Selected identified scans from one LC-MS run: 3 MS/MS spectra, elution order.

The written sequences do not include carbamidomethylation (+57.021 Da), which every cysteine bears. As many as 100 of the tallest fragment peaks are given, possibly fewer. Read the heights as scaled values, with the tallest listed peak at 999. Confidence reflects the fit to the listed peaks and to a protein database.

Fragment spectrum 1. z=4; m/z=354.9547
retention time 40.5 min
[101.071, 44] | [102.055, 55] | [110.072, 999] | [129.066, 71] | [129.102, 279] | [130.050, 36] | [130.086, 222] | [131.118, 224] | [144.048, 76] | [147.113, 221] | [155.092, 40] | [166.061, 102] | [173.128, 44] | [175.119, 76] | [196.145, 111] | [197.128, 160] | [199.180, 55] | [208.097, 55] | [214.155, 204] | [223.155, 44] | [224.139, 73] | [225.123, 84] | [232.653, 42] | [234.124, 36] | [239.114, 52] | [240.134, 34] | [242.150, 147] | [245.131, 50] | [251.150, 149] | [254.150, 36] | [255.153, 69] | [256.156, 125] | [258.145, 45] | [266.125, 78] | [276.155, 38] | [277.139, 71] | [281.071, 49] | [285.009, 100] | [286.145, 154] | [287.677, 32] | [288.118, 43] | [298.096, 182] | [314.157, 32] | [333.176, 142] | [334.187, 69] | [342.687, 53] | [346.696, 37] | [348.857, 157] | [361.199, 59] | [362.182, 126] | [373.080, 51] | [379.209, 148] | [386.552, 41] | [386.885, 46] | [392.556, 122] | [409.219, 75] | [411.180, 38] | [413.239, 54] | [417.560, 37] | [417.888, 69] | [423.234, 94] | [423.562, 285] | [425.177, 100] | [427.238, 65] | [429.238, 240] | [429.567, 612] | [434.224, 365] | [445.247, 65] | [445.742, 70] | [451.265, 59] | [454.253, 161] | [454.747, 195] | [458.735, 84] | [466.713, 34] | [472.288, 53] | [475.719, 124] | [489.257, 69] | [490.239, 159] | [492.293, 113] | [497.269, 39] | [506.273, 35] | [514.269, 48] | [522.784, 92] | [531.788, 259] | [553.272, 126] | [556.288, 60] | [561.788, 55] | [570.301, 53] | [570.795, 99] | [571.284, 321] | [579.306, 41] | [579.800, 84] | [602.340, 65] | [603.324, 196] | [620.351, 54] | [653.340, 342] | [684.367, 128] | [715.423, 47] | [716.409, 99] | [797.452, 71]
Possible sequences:
1. LQIHQLIHTGEK	95%
Precursor mass error: +0.8 ppm
Explained peaks: 101.071: immonium Q | 102.055: immonium E | 110.072: immonium H | 129.102: y1-18 | 130.086: y1-17 | 147.113: y1 | 214.155: a2 | 223.155: internal IH-28 | 224.139: b2-18 | 225.123: b2-17 | 239.114: internal HT | 242.150: b2 | 251.150: internal IH | 258.145: y2-18 | 266.125: internal HQ | 276.155: y2 | 277.139: y5-18^2+ | 286.145: y5^2+ | 288.118: internal TGE | 333.176: y3 | 342.687: y6^2+ | 379.209: internal QIH | 392.556: y10^3+ | 409.219: internal IHTG | 425.177: internal HTGE | 434.224: y4 | 454.253: y8-18^2+ | 454.747: y8-17^2+ | 492.293: b4 | 522.784: y9-18^2+ | 531.788: y9^2+ | 553.272: y5-18 | 571.284: y5 | 602.340: b5-18 | 603.324: b5-17 | 620.351: b5 | 684.367: y6 | 715.423: b6-18 | 716.409: b6-17 | 797.452: y7

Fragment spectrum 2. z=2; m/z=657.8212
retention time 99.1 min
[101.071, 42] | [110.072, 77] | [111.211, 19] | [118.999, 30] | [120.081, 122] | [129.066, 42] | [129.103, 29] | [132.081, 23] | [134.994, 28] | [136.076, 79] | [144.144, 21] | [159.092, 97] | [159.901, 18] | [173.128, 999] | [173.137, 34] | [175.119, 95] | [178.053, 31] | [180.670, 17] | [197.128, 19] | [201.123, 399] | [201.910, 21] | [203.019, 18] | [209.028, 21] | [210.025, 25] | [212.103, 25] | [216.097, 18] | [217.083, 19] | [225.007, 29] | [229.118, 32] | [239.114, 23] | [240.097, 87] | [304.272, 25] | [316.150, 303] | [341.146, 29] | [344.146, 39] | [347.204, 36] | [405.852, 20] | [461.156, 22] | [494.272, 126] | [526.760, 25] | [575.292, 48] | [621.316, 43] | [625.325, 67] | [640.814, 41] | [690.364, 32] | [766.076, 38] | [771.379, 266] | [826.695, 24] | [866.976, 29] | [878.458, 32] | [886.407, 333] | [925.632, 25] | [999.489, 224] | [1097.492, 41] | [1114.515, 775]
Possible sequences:
1. SIDLDNYFTAR	99%
Precursor mass error: +2.0 ppm
Explained peaks: 120.081: immonium F | 136.076: immonium Y | 173.128: a2 | 175.119: y1 | 201.123: b2 | 229.118: internal ID | 316.150: b3 | 344.146: internal DLD | 347.204: y3 | 494.272: y4 | 771.379: y6 | 886.407: y7 | 999.489: y8 | 1097.492: y9-17 | 1114.515: y9

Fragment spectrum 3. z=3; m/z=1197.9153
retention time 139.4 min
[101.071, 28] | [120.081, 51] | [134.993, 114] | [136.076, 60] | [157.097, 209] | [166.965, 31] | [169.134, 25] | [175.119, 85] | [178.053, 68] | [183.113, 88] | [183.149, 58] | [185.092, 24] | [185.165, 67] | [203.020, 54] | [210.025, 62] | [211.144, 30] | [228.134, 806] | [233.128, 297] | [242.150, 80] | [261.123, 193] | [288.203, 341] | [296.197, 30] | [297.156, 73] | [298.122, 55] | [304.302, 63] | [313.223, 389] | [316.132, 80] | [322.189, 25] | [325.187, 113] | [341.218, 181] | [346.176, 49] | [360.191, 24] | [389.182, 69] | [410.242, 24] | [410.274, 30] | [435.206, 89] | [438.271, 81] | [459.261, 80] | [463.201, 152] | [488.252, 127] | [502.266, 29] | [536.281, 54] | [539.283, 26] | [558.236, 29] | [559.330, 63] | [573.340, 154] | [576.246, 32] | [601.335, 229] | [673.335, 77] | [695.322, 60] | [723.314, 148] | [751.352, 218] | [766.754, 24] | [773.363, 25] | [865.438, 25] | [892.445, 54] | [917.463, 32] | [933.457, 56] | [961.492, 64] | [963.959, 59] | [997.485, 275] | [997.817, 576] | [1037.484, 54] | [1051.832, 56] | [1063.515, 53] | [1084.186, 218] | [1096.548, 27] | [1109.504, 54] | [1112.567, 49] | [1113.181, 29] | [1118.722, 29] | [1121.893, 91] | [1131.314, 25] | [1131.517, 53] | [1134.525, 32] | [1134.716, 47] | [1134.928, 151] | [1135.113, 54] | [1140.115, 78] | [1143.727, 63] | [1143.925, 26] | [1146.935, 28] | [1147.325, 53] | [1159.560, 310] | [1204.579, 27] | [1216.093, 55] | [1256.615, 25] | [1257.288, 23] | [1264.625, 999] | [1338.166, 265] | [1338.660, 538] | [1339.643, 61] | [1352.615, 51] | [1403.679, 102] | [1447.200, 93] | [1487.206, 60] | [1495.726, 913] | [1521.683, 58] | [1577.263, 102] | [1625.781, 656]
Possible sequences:
1. VGALPYPSMFPLPFFPAFSQSMYPFPDRDLR selected as M+1	90%
Explained peaks: 101.071: immonium Q | 120.081: immonium F | 136.076: immonium Y | 157.097: b2 | 175.119: y1 | 183.149: internal LP-28 | 185.092: internal PS | 211.144: internal LP | 228.134: b3 | 233.128: internal PY-28 | 242.150: internal GAL | 261.123: internal PY | 288.203: y2 | 298.122: internal PSM-18 | 313.223: a4 | 316.132: internal PSM | 341.218: b4 | 410.274: a5 | 438.271: b5 | 463.201: internal PSMF | 559.330: y4 | 573.340: a6 | 576.246: internal PYPSM | 601.335: b6 | 673.335: internal PSMFPL | 723.314: internal PYPSMF | 963.959: y16^2+ | 1159.560: y19^2+ | 1216.093: y20^2+ | 1264.625: y21^2+ | 1338.166: y22^2+ | 1338.660: y22^2+ 13C | 1403.679: y23^2+ | 1447.200: y24^2+ | 1487.206: y25-17^2+ | 1495.726: y25^2+ | 1577.263: y26^2+ | 1625.781: y27^2+

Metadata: The sample was taken from Homo sapiens. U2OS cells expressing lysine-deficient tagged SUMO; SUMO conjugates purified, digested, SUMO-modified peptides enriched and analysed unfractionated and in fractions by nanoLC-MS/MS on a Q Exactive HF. Digestion was done with trypsin. Fragmentation type: HCD.